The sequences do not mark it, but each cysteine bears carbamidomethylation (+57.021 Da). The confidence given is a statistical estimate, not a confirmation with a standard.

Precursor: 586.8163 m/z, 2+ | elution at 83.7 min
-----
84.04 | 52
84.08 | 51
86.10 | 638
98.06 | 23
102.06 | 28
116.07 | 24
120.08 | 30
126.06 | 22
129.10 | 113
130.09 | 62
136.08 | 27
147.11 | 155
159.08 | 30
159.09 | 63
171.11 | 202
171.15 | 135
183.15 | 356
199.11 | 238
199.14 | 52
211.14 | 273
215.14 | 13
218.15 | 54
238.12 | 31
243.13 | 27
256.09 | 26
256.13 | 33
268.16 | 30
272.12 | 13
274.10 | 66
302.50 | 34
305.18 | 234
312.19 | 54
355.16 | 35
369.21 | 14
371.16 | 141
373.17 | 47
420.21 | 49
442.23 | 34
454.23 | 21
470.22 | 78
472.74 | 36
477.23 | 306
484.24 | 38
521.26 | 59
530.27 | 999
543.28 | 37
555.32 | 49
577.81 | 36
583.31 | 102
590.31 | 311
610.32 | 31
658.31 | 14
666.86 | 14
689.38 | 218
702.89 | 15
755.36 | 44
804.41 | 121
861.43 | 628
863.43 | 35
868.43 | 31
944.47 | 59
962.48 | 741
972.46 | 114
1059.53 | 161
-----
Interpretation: LPTGDVIGDSAK
Reliability: fairly high
Alternative assignments: none in contention
Mods: none; Precursor error: +8.2 ppm; Share of listed intensity explained: 88%; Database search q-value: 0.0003; Protein match: Alpha-2-macroglobulin (A2M, P01023); Position in protein: 546-557; Species: Homo sapiens; Termini: one end was not made by the enzyme; Order not shown by the fragments: none
Matched peaks:
ion	m/z
Imm-K-NH3	84.08
Imm-L/I	86.10
y(1)-H2O+	129.10
y(1)-NH3+	130.09
y(1)+	147.11
TG internal	159.08
IG internal	171.11
a(2)+	183.15
PT internal	199.11
b(2)+	211.14
y(2)+	218.15
PTG-H2O internal	238.12
TGD-H2O internal	256.09
PTG internal	256.13
GDV internal	272.12
TGD internal	274.10
y(3)+	305.18
b(3)+	312.19
b(4)+	369.21
PTGD internal	371.16
TGDV internal	373.17
y(4)+	420.21
PTGDV internal	470.22
y(10)-H2O++	472.74
y(5)+	477.23
b(5)+	484.24
y(11)-H2O++	521.26
y(11)++	530.27
a(6)+	555.32
p-H2O++	577.81
b(6)+	583.31
y(6)+	590.31
y(7)+	689.38
y(8)+	804.41
y(9)+	861.43
b(9)+	868.43
y(10)-H2O+	944.47
y(10)+	962.48
y(11)+	1059.53

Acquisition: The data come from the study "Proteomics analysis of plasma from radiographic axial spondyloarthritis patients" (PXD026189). Species: Homo sapiens. The sample: material: depleted plasma; treatment: adalimumab; clinical group: axial spondyloarthritis, non-responder. Digestion protease: trypsin. The mass spectrometer used for acquisition was Q Exactive HF.